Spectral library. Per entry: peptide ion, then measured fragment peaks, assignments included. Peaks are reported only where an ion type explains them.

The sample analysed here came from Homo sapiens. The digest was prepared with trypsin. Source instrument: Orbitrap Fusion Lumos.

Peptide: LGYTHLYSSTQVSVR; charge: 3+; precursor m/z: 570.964
175.119 (int. 43) [y1]
315.164 (int. 20) [internal QVS]
361.220 (int. 74) [y3]
460.288 (int. 100) [y4]
554.269 (int. 26) [b5-H2O]
562.281 (int. 32) [b10 2+]
588.343 (int. 74) [y5]
689.389 (int. 33) [y6]
799.406 (int. 19) [y14 2+]
848.427 (int. 24) [b7]
863.462 (int. 47) [y8]
1026.514 (int. 59) [y9]
1139.588 (int. 19) [y10]
Probability correct: 0.99

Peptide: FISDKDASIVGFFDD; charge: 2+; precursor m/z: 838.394
233.164 (int. 100) [a2]
249.071 (int. 43) [y2]
261.159 (int. 20) [b2]
330.181 (int. 19) [b3-H2O]
396.139 (int. 49) [y3]
699.313 (int. 20) [y13-H2O 2+]
759.374 (int. 19) [b7-H2O]
777.370 (int. 73) [b7]
846.396 (int. 19) [b8-H2O]
864.412 (int. 37) [b8]
959.466 (int. 21) [b9-H2O]
977.497 (int. 41) [b9]
1133.581 (int. 50) [b11]
1280.673 (int. 26) [b12]
Probability correct: 0.99

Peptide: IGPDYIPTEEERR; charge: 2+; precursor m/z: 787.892
136.075 (int. 6) [imm Y]
171.113 (int. 3) [b2]
175.118 (int. 34) [y1]
213.087 (int. 15) [internal PD]
249.159 (int. 10) [internal YI-CO]
270.108 (int. 20) [internal GPD]
277.154 (int. 7) [internal YI]
313.210 (int. 3) [y2-H2O]
328.152 (int. 3) [internal PTE]
331.223 (int. 20) [y2]
365.180 (int. 7) [b4-H2O]
376.150 (int. 31) [internal PDY]
383.191 (int. 7) [b4]
433.172 (int. 16) [internal GPDY]
443.232 (int. 3) [y3-NH3]
449.727 (int. 3) [y7-H2O 2+]
450.212 (int. 5) [y7-NH3 2+]
458.728 (int. 34) [y7 2+]
460.266 (int. 11) [y3]
489.235 (int. 7) [internal PDYI]
515.270 (int. 10) [y8 2+]
518.260 (int. 37) [a5]
528.248 (int. 3) [b5-H2O]
546.256 (int. 30) [b5]
589.306 (int. 10) [y4]
596.801 (int. 82) [y9 2+]
631.345 (int. 12) [a6]
659.341 (int. 10) [b6]
694.336 (int. 4) [y11-NH3 2+]
702.841 (int. 32) [y11 2+]
731.351 (int. 39) [y12 2+]
742.336 (int. 25) [internal PTEEER]
778.886 (int. 8) [p-H2O 2+]
779.386 (int. 13) [p-NH3 2+]
802.369 (int. 5) [y6-NH3]
819.398 (int. 3) [y6]
898.439 (int. 9) [y7-H2O]
899.421 (int. 81) [y7-NH3]
916.446 (int. 100) [y7]
1011.538 (int. 3) [y8-H2O]
1012.504 (int. 10) [y8-NH3]
1029.529 (int. 11) [y8]
1175.573 (int. 6) [y9-NH3]
1244.575 (int. 4) [b11]
1290.592 (int. 5) [y10-NH3]
1291.600 (int. 5) [y10-NH3 M+1]
1307.608 (int. 4) [y10]
1400.668 (int. 6) [b12]
1444.666 (int. 4) [y12-NH3]
Probability correct: 0.99

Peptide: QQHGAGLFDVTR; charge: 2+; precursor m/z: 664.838
120.080 (int. 6) [imm F]
129.066 (int. 8) [internal GA]
158.093 (int. 4) [y1-NH3]
175.118 (int. 22) [y1]
195.087 (int. 10) [internal HG]
239.113 (int. 31) [b2-H2O]
240.097 (int. 8) [b2-NH3]
257.124 (int. 9) [b2]
259.141 (int. 5) [y2-NH3]
266.124 (int. 6) [internal QH]
375.235 (int. 32) [y3]
376.173 (int. 13) [b3-H2O]
377.158 (int. 18) [b3-NH3]
394.187 (int. 9) [b3]
434.179 (int. 17) [b4-NH3]
490.260 (int. 7) [y4]
505.217 (int. 11) [b5-NH3]
536.780 (int. 38) [y10 2+]
562.243 (int. 5) [b6-NH3]
591.804 (int. 10) [y11-H2O 2+]
637.330 (int. 13) [y5]
655.832 (int. 44) [p-H2O 2+]
656.330 (int. 56) [p-NH3 2+]
750.417 (int. 6) [y6]
807.437 (int. 35) [y7]
878.471 (int. 24) [y8]
917.477 (int. 5) [y9-H2O]
935.494 (int. 100) [y9]
1072.553 (int. 55) [y10]
Probability correct: 0.99